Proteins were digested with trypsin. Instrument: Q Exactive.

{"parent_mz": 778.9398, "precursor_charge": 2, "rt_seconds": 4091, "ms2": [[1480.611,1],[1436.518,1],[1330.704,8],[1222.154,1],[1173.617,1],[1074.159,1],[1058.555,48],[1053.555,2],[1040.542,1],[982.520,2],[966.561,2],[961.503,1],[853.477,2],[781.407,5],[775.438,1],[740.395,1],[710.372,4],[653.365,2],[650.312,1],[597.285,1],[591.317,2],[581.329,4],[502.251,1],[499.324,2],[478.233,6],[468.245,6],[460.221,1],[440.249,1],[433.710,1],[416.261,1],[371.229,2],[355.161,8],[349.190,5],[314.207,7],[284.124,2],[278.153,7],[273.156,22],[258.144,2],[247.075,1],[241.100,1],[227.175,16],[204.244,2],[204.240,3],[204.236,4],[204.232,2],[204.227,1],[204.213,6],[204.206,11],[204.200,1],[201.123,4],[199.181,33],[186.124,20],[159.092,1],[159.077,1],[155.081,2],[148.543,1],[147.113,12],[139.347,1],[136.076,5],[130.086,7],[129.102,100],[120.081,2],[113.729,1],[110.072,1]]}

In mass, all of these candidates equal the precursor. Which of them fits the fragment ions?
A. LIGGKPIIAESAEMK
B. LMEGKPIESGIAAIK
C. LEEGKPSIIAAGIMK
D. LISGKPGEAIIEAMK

D, which is LISGKPGEAIIEAMK. Ion types: b and y; matched: 5 for A, 1 for B, 2 for C and 15 for D.

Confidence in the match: confident
Ions assigned: 129.102 = y(1)-H2O, 130.086 = y(1)-NH3, 147.113 = y(1), 155.081 = int(PG), 186.124 = int(GK), 199.181 = a(2), 201.123 = int(IS), 227.175 = b(2), 258.144 = int(ISG), 273.156 = int(SGK), 278.153 = y(2), 284.124 = int(PGE), 314.207 = b(3), 349.190 = y(3), 355.161 = int(PGEA), 371.229 = b(4), 460.221 = y(4)-H2O, 468.245 = int(PGEAI), 478.233 = y(4), 499.324 = b(5), 581.329 = int(PGEAII), 591.317 = y(5), 775.438 = y(7), 853.477 = b(9), 961.503 = y(9), 966.561 = b(10), 1040.542 = y(10)-H2O, 1058.555 = y(10), 1330.704 = y(13)